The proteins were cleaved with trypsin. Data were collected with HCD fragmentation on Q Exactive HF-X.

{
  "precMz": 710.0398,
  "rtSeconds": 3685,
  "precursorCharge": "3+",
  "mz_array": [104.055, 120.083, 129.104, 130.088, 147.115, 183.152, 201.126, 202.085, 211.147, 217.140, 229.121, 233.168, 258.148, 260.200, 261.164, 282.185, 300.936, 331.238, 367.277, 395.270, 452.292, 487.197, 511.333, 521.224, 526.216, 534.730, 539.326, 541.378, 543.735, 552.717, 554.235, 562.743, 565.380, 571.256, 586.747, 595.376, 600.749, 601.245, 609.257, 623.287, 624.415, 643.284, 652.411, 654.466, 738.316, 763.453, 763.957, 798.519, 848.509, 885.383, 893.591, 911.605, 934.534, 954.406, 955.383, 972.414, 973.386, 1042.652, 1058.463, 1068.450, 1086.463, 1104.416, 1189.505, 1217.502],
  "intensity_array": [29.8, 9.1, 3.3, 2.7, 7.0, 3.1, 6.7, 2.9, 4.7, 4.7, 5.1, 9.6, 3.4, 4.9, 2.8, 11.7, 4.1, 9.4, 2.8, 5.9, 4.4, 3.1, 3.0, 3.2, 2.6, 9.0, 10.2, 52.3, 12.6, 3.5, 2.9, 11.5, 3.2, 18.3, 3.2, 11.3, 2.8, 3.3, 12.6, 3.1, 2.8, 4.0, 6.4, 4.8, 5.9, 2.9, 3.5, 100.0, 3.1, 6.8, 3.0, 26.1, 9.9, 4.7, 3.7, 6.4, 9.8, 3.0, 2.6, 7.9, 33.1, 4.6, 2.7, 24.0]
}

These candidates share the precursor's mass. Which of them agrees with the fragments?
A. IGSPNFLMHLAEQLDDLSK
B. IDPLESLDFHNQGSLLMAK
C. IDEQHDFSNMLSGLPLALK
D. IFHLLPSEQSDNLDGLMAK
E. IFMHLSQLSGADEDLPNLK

C, sequence IDEQHDFSNMLSGLPLALK.

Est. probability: 99%
Identified fragments: y1 (147.115) | y2 (260.200) | y3 (331.238) | y5 (541.378) | y6 (654.466) | y8 (798.519) | y9 (911.605) | y10 (1042.652) | b2 (229.121) | b5 (623.287) | b6 (738.316) | b7 (885.383) | b8 (972.414) | b9 (1086.463) | b9++ (543.735) | b10 (1217.502) | b10++ (609.257) | y1-H2O (129.104) | y1-NH3 (130.088) | y9-H2O (893.591) | b8-H2O (954.406) | b8-NH3 (955.383) | b9-H2O (1068.450) | b9-H2O++ (534.730) | a2 (201.126) | a9 (1058.463) | a10 (1189.505) | int(LP-CO) (183.152) | int(SN) (202.085) | int(LP) (211.147) | int(LSG) (258.148) | int(PLA) (282.185) | int(LPLA) (395.270) | int(HDFS) (487.197) | Imm-M (104.055) | Imm-F (120.083)